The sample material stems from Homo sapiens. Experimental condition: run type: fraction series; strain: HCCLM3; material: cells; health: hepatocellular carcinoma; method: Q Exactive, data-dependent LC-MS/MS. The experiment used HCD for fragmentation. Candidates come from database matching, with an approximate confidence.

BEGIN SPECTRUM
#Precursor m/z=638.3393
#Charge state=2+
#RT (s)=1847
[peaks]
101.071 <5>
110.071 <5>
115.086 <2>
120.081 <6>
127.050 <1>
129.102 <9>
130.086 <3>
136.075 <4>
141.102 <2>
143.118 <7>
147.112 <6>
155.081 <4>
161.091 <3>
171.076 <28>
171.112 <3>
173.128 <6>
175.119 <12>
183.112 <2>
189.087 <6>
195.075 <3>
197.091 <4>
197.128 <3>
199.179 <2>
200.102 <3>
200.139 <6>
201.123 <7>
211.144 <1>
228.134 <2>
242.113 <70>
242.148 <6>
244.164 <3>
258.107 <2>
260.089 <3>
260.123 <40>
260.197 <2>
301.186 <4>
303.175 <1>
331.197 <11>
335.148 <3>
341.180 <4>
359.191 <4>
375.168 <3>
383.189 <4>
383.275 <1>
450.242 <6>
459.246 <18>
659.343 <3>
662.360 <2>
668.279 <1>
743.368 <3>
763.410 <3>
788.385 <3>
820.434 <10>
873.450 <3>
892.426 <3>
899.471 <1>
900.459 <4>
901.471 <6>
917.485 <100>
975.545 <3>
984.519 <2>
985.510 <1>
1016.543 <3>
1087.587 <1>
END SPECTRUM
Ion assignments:
| m/z | ion |
|---|---|
| 175.119 | y1 |
| 662.360 | y5 |
| 763.410 | y6 |
| 820.434 | y7 |
| 917.485 | y8 |
| 459.246 | y8++ |
| 1016.543 | y9 |
| 1087.587 | y10 |
| 189.087 | b2 |
| 260.123 | b3 |
| 359.191 | b4 |
| 899.471 | y8-H2O |
| 900.459 | y8-NH3 |
| 450.242 | y8-H2O++ |
| 171.076 | b2-H2O |
| 242.113 | b3-H2O |
| 341.180 | b4-H2O |
| 161.091 | a2 |
| 331.197 | a4 |
| 143.118 | int AV-CO |
| 155.081 | int PG |
| 171.112 | int AV |
| 197.128 | int VP |
| 375.168 | int TC[Carbamidomethyl]L |
Likeliest peptide: TSAVPGTC[Carbamidomethyl]LTIR
Probability: 0.99
Modified residues: carbamidomethylation on C8; Calculated mass: 1274.6653 Da; Precursor mass error: -1.0 ppm; Backbone bonds with an ion: 7 of 11; From protein: Sorting nexin-27 (SNX27, Q96L92); Residues: 347-358; Organism: Homo sapiens; Measured neutral mass: 1274.664 Da; Residues the ladder does not order: T1-S2, C8-I11